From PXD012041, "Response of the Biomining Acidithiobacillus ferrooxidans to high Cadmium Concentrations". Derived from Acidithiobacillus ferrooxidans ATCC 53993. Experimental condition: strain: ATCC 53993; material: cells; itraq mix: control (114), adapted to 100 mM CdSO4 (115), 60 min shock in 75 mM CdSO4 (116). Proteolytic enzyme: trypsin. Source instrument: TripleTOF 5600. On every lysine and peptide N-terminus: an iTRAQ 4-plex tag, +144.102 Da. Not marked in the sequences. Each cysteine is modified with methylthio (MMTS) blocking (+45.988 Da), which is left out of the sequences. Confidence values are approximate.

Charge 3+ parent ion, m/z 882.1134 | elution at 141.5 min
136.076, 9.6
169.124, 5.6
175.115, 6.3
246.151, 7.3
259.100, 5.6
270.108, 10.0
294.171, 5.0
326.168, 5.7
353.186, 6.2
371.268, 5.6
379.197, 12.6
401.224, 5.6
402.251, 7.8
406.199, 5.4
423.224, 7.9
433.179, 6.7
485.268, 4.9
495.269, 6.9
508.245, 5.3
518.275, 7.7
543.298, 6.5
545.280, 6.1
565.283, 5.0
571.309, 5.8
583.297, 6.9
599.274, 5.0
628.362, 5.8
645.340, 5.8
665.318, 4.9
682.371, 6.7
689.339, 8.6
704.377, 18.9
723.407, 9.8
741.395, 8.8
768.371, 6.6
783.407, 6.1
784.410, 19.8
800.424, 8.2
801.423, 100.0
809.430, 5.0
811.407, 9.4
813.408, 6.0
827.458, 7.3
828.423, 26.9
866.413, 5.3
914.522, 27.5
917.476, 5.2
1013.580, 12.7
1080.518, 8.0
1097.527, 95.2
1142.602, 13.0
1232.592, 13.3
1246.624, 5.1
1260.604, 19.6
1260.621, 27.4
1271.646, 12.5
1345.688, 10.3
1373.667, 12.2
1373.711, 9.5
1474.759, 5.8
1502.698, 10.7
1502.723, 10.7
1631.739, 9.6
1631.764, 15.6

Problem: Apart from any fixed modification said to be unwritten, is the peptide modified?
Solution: No, none to report.

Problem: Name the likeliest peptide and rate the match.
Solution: TRPEAEPGDYLEEVLPPVEFGR
Confidence: 0.99

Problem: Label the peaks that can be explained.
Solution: Imm-Y 136.076 | internal PGD 270.108 | internal PVE 326.168 | y7(2+) 401.224 | b2 402.251 | b6-17(2+) 406.199 | internal PPVE 423.224 | y4 508.245 | b4 628.362 | b5-17 682.371 | y6 704.377 | y7-18 783.407 | y7-17 784.410 | y7 801.423 | b6-17 811.407 | b6 828.423 | y8 914.522 | y9 1013.580 | b9-17 1080.518 | b9 1097.527 | y10 1142.602 | a10 1232.592 | b10 1260.604 | y11 1271.646 | a11 1345.688 | b11 1373.667 | b12 1502.723 | b13 1631.764